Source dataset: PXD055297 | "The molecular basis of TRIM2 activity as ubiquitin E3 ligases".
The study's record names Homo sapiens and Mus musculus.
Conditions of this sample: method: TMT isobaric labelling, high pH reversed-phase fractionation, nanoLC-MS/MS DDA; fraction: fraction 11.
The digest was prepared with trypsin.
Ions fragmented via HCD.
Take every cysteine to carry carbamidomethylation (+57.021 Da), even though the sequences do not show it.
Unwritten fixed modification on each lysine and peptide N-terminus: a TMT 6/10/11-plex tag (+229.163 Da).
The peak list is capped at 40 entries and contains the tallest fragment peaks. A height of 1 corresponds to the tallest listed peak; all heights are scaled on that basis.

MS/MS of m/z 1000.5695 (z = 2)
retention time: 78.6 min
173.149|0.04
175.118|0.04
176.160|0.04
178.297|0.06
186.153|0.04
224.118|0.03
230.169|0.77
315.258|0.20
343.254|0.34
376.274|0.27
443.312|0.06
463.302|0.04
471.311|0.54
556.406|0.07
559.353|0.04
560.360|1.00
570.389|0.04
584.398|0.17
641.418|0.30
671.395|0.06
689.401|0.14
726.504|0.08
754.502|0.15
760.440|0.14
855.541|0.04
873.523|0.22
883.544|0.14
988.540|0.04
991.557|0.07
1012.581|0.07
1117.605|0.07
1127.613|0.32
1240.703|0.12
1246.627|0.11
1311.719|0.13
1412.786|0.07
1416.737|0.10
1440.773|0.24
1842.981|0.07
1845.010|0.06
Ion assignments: {"230.17": "intact tag", "315.26": "a1", "343.25": "b1", "376.27": "y1", "443.31": "a2", "463.30": "y2", "471.31": "b2", "556.41": "a3", "560.36": "y3", "584.40": "b3", "641.42": "b4", "671.40": "y4-18", "689.40": "y4", "726.50": "a5", "754.50": "b5", "760.44": "y5", "873.52": "y6", "883.54": "b6", "988.54": "y7", "991.56": "precursor-18^2+", "1012.58": "b7", "1127.61": "b8", "1240.70": "b9", "1246.63": "y9", "1311.72": "b10", "1412.79": "a11", "1416.74": "y11", "1440.77": "b11"}
Putative IDs:
* LQLGIEEDLAEPSK	very strong, 99%
Chemical formula: C83[13C]8H152N18[15N]2O29
Calculated monoisotopic mass: 1999.1243 Da
Precursor mass error: +0.1 ppm
Explained intensity: 91%
Backbone bonds with an ion: 13 of 13
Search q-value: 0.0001
Order taken from the database: none